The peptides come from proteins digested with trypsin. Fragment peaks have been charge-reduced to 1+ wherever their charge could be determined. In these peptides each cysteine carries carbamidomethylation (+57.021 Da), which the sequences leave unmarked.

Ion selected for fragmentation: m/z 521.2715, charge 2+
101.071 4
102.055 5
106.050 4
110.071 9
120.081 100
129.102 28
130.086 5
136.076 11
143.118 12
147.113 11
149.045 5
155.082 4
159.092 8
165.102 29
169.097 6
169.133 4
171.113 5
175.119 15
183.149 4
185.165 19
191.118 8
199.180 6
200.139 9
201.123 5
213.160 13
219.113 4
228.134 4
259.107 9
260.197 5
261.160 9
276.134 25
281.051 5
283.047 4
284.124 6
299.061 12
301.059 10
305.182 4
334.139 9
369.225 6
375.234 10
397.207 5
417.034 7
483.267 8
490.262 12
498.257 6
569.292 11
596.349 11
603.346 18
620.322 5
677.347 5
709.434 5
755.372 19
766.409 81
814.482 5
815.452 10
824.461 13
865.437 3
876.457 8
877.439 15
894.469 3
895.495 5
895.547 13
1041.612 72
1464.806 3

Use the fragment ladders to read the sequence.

Converting the precursor at m/z 521.2715 (2+) to neutral mass gives 1040.528 Da.

Series: y; read from: C-terminus; start: water plus a proton (19.018):
y1 175.119: +156.101 = R
y3 375.234: +200.115 = a gap that could be L/I + S, or T + V
y4 490.262: +115.028 = D
y5 603.346: +113.084 = L/I
y6 766.409: +163.063 = Y
y7 894.469: +128.060 = Q
Intact peptide (MH+) less the final y ion: 147.07 = F

So far the sequence reads FQYLD(200.115 Da)R, with masses in place of the unread parts. L is written for L/I.

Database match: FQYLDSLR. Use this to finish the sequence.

200.115 = SL (calculated 200.116)
The whole peptide comes to 1040.529 Da, against 1040.528 measured.

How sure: confident, 99%
Ion assignments:
101.07 → immonium Q
120.08 → immonium F
136.08 → immonium Y
175.12 → y1
259.11 → b2-NH3
276.13 → b2
375.23 → y3
490.26 → y4
603.35 → y5
766.41 → y6
876.46 → y7-H2O
877.44 → y7-NH3
894.47 → y7